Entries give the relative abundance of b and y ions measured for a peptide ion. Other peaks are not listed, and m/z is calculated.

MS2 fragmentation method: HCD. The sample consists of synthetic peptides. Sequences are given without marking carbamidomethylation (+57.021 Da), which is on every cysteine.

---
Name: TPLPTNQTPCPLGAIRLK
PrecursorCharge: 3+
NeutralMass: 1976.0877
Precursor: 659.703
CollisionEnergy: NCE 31
mz_values: [147.113,199.108,260.197,312.192,329.224,434.292,529.382,562.834,600.419,624.335,657.441,734.409,752.394,770.525,784.932,833.459,853.441,867.577,890.001,1027.608,1110.525,1124.661]
intensity_values: [24,25,9,23,4,42,5,33,8,11,79,13,17,18,8,48,43,100,7,8,15,28]
ion: ["y1","b2","y2","b3","y6++","y8++","y4","y10++","y5","b6","y6","y13++","b7","y7","y14++","y15++","b8","y8","y16++","y9","b10","y10"]

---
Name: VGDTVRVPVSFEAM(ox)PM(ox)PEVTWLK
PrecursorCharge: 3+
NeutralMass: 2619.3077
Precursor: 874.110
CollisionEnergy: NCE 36
mz_values: [147.113,260.197,446.276,547.324,558.792,628.341,632.309,643.841,646.392,727.410,824.462,872.488,923.531,1010.563,1116.576,1157.631,1286.674,1357.711,1504.746]
intensity_values: [33,17,17,32,18,32,10,16,15,28,14,100,37,45,34,34,37,26,11]
ion: ["y1","y2","y3","y4","y9++","b6","y10++","b12++","y5","b7","b8","y7","b9","b10","y9","b11","b12","b13","b14"]

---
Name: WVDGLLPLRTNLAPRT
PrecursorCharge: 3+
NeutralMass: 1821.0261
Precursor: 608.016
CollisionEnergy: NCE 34
mz_values: [120.066,276.167,373.219,401.182,444.257,458.203,464.770,521.312,557.341,569.838,571.287,626.380,671.383,682.922,711.433,768.946,772.431,773.941,818.481,1138.669]
intensity_values: [1,1,2,1,2,1,1,1,1,28,1,19,1,5,53,100,2,2,27,1]
ion: ["y1","y2","y3","b3","y4","b4","y8++","y9++","y5","y10++","b5","y11++","y6","y12++","y13++","y14++","y7","b14++","y15++","y10"]

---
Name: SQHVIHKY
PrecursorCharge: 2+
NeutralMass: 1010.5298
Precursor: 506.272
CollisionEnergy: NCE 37
mz_values: [182.081,216.098,310.176,351.688,353.157,398.727,415.735,447.235,452.225,560.319,565.309,659.388,702.368,796.446]
intensity_values: [33,44,85,9,100,43,16,59,63,31,35,22,10,41]
ion: ["y1","b2","y2","b6++","b3","y6++","b7++","y3","b4","y4","b5","y5","b6","y6"]

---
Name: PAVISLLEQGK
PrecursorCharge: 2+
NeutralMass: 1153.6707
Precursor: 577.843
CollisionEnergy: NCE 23
mz_values: [147.113,169.097,204.134,268.166,332.193,381.250,461.235,468.282,493.798,529.316,574.320,581.366,687.404,694.450,774.436,823.492,887.520,951.551,986.588,1008.572,1057.625]
intensity_values: [3,71,9,85,11,42,23,15,4,1,31,13,23,11,100,6,82,4,64,2,22]
ion: ["y1","b2","y2","b3","y3","b4","y4","b5","y9++","y10++","y5","b6","y6","b7","y7","b8","y8","b9","y9","b10","y10"]

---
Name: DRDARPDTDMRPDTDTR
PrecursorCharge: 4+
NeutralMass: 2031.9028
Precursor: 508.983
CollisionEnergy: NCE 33
mz_values: [175.119,272.135,276.167,307.654,352.664,356.180,387.162,391.194,413.694,443.870,464.218,473.877,476.221,492.241,496.235,514.564,521.731,548.246,549.590,586.588,587.251,587.932,604.272,620.271,665.302,704.321,710.312]
intensity_values: [11,3,95,7,2,4,32,3,21,5,10,4,4,8,59,15,69,23,31,100,66,6,11,3,5,7,8]
ion: ["y1","b2","y2","b5++","y6++","b6++","b3","y3","b7++","b11+++","b8++","y12+++","b12+++","y4","y8++","b13+++","b9++","b14+++","y14+++","b15+++","b10++","y15+++","y10++","b16+++","b11++","y6","y12++"]

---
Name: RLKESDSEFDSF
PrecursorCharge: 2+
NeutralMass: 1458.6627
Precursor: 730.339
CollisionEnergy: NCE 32
mz_values: [166.086,253.118,270.192,368.145,398.287,473.235,527.330,546.770,604.283,614.362,647.799,729.389,816.421,945.464,1092.532,1190.485,1207.559]
intensity_values: [50,62,10,6,15,21,12,26,100,7,28,39,17,70,25,8,41]
ion: ["y1","y2","b2","y3","b3","b8++","b4","b9++","b10++","b5","b11++","b6","b7","b8","b9","y10","b10"]

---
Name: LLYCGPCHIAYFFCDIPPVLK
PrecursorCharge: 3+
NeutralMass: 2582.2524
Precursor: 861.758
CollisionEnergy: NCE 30
mz_values: [227.175,260.197,471.260,553.371,557.762,666.455,941.512,959.410,1088.581,1097.518,1179.049,1348.618]
intensity_values: [32,10,7,100,7,10,21,9,8,7,22,10]
ion: ["b2","y2","y8++","y5","b9++","y6","y8","b15++","y9","y18++","y19++","b11"]

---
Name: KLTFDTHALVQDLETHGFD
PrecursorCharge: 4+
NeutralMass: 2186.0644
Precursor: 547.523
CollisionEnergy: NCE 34
mz_values: [134.045,242.186,281.113,338.135,343.234,353.146,409.688,418.900,422.222,457.740,475.194,490.302,514.282,563.816,576.241,605.329,627.846,636.327,685.350,685.359,705.284,741.901,806.422,818.368,843.436,914.473,933.395,1027.557,1126.625]
intensity_values: [30,9,2,1,3,1,4,1,35,96,29,1,100,53,30,10,13,2,61,61,43,1,1,9,4,9,7,7,4]
ion: ["y1","b2","y2","y3","b3","y6++","y7++","b11+++","b7++","b8++","y4","b4","b9++","b10++","y5","b5","b11++","b17+++","b18+++","b12++","y6","b13++","b14++","y7","b7","b8","y8","b9","b10"]

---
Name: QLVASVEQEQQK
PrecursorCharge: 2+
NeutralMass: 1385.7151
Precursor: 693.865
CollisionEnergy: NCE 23
mz_values: [147.113,242.150,275.171,341.218,403.230,412.255,499.287,523.759,532.273,573.293,660.331,727.398,789.374,888.442,975.474,1046.511,1145.580]
intensity_values: [20,86,10,64,12,22,9,18,17,23,36,10,91,45,99,100,72]
ion: ["y1","b2","y2","b3","y3","b4","b5","y9++","y4","y10++","y5","b7","y6","y7","y8","y9","y10"]